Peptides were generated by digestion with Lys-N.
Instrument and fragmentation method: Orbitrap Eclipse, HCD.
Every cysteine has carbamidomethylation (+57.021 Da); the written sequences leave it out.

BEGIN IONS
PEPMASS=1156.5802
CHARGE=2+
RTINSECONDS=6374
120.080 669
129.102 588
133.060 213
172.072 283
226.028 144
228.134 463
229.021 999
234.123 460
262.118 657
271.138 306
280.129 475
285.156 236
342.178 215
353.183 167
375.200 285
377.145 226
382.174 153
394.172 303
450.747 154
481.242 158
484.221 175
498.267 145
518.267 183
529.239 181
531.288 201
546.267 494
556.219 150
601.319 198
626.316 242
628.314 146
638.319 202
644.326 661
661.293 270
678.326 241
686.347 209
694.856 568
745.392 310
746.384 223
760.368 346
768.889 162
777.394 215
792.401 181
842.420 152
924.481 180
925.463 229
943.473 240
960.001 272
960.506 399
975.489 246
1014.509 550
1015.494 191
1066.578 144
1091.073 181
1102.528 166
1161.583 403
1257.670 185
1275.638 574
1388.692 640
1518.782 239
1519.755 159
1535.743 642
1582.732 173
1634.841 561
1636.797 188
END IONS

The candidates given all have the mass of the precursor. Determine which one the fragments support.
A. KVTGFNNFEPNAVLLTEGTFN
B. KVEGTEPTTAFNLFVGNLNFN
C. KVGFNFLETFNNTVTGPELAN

The answer is B. Matched b and y fragment ions: 3 for A, 16 for B and 2 for C.

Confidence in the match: near certain
Identified fragments: 120.08 is immonium F, 644.33 is b6, 262.12 is y2-H2O, 1388.69 is b13, 1275.64 is b12, 694.86 is b13++, 1634.84 is b15, 1014.51 is b10, 280.13 is y2, 228.13 is internal NL, 1161.58 is b11, 960.51 is b18++ isotope, 760.37 is y7-NH3, 271.14 is internal VGN, 394.17 is y3, 375.20 is internal FNL, 172.07 is internal GN, 960.00 is b18++, 661.29 is y6-NH3, 626.32 is b6-H2O, 678.33 is y6, 943.47 is b9, 285.16 is internal GNL, 925.46 is b9-H2O, 377.15 is y3-NH3, 777.39 is y7, 342.18 is internal NLN, 133.06 is y1, 686.35 is b13-NH3++, 638.32 is b12++, 842.42 is b8